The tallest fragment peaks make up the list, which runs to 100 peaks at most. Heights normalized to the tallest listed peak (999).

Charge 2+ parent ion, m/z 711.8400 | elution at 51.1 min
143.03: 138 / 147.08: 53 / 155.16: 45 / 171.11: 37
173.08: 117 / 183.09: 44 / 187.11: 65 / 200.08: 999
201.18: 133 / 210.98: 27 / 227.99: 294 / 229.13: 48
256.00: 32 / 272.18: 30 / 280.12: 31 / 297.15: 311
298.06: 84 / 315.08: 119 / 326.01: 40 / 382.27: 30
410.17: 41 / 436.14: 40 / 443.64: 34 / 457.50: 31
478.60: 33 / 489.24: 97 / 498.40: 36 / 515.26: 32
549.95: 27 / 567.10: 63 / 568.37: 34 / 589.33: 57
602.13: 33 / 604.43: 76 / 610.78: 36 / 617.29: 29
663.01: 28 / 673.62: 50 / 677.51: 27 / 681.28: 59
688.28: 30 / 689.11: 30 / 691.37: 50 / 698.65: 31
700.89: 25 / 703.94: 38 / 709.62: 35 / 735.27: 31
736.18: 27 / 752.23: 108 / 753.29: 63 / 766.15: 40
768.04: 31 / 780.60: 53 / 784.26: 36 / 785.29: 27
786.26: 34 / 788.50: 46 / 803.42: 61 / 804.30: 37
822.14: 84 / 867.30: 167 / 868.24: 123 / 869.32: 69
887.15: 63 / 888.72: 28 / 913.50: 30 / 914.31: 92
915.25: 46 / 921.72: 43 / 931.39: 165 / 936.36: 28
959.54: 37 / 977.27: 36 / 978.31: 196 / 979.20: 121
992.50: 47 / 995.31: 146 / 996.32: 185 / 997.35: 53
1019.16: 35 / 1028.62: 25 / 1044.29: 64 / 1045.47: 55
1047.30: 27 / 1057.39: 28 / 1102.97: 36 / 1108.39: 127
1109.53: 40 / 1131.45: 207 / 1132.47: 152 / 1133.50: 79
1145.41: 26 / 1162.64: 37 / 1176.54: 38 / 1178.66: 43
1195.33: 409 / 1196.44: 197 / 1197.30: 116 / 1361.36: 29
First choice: NISIQDANC[+57.0215]M[+15.9949]LK (99%)
Mods: carbamidomethylation on C9 and oxidation on M10; Elemental formula: C57H99N17O21S2; Monoisotopic mass: 1421.6643 Da; Mass error: +0.8 ppm; Matched intensity: 47%; Bond coverage: 8 of 11; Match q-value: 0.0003; Source protein: Glutamyl-tRNA(Gln) amidotransferase subunit A (gatA, D6GSC2); Residues whose order the peaks leave open: N1-I2, C9-L11
Interpreted peaks:
y1+	147.08
a2+	200.08
b2-NH3+	210.98
b2+	227.99
b3-H2O+	297.15
b3+	315.08
b4-H2O+	410.17
y8-H2O++	489.24
y4+	567.10
y5+	681.28
y6-NH3+	735.27
y6+	752.23
y6+ isotope	753.29
y7+	867.30
y8-H2O+	977.27
y8-NH3+	978.31
y8-NH3+ isotope	979.20
y8+	995.31
y9+	1108.39
y9+ isotope	1109.53
b10-H2O+	1145.41
y10+	1195.33
y10+ isotope	1196.44

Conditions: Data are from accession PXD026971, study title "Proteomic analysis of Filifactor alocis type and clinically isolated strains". In terms of species, the sample is from Filifactor alocis. Plate-grown cells (FAA, anaerobic, 3 days) suspended in PBS, digested with PreOmics iST kit; nano-LC C18 (EASY-Spray) 110 min gradient, Orbitrap Fusion DDA, HCD ion trap MS/MS; pooled reference sample for Progenesis label-free quantification. Sample conditions: material: cells; medium: fastidious anaerobe agar; time: 3 days; extract: tryptic digest (PreOmics iST). Protein digestion was performed with trypsin. The measurements used Orbitrap Fusion as the mass spectrometer and HCD for fragmentation. Low-resolution MS/MS; allow 0.5 m/z on fragment masses.